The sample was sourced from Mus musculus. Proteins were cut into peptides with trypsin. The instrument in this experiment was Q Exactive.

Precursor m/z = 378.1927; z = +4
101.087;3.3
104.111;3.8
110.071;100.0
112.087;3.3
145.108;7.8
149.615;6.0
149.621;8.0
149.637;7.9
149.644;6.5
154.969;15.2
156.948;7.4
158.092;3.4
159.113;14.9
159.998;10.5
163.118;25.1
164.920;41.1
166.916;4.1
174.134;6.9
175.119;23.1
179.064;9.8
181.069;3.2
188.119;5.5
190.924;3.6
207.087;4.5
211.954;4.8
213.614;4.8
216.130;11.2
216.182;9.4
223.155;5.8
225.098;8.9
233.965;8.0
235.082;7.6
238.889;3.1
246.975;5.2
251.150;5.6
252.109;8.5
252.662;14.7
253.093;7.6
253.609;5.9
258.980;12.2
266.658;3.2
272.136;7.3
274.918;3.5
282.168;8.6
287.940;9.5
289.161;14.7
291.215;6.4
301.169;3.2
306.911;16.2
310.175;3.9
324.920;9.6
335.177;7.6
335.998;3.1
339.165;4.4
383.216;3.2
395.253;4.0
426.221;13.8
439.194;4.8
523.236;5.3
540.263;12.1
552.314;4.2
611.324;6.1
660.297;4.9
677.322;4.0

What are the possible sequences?
(itraq4)-HLHSVDHNHNR (confidence 99%)

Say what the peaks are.
110.071 (Imm-H), 112.087 (Imm-R-NH3), 145.108 (intact tag), 158.092 (y1-NH3), 175.119 (y1), 213.614 (y3++), 266.658 (b3++), 272.136 (y2-NH3), 282.168 (b1), 289.161 (y2), 301.169 (b4-H2O++), 310.175 (b4++), 339.165 (y5++), 395.253 (b2), 426.221 (y3), 439.194 (internal-HSVD), 523.236 (y4-NH3), 540.263 (y4), 660.297 (y5-NH3), 677.322 (y5)

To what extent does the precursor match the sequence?
Calc. m/z 378.1939, error -3.3 ppm.